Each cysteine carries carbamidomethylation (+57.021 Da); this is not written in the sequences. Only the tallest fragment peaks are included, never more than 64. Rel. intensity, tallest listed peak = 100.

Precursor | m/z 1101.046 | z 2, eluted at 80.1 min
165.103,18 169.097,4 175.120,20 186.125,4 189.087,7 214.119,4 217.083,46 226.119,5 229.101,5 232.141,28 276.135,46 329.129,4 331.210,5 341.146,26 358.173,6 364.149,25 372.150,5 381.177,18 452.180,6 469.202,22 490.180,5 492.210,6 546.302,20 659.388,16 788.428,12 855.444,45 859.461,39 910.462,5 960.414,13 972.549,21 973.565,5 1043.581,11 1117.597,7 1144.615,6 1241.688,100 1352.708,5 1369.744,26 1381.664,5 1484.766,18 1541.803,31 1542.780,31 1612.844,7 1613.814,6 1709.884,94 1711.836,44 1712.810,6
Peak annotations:
| m/z | ion |
|---|---|
| 175.12 | y1 +R |
| 331.21 | y3 +GV |
| 546.30 | y5 +SQ |
| 659.39 | y6 +L |
| 788.43 | y7 +E |
| 859.46 | y8 +A |
| 972.55 | y9 +I |
| 1043.58 | y10 +A |
| 1241.69 | y12 +PT |
| 1369.74 | y13 +Q |
| 1484.77 | y14 +D |
| 1541.80 | y15 +G |
| 1612.84 | y16 +A |
| 1709.88 | y17 +P |
| 855.44 | y17^2+ |
| 217.08 | b2 +SE |
| 364.15 | b3 +F |
| 492.21 | b4 +Q |
| 960.41 | b9 |
| 1352.71 | y13-NH3 |
| 910.46 | y18-H2O^2+ |
| 189.09 | a2 |
| 169.10 | PA internal |
| 226.12 | QP internal |
| 276.14 | FQ internal |
| 341.15 | DQP internal |
| 372.15 | AGDQ internal |
| 469.20 | PAGDQ internal |
Proposed peptide: SEFQPAGDQPTAIAELSQGVR
How sure: confident, 99%
Other candidates: none found
Modified residues: none | Explained intensity: 77% | Bond coverage: 16 of 20 | Taxon: Paracoccus denitrificans

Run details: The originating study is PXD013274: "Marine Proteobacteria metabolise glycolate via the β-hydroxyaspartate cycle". Biological source: Paracoccus denitrificans PD1222. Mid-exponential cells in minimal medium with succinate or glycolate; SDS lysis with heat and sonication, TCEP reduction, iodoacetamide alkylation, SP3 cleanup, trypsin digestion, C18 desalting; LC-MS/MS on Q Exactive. Sample details: strain: PD1222; material: cells; time: mid-exponential phase; extract: SDS lysate, tryptic peptides (SP3). Digestion: trypsin. Instrument = Q Exactive.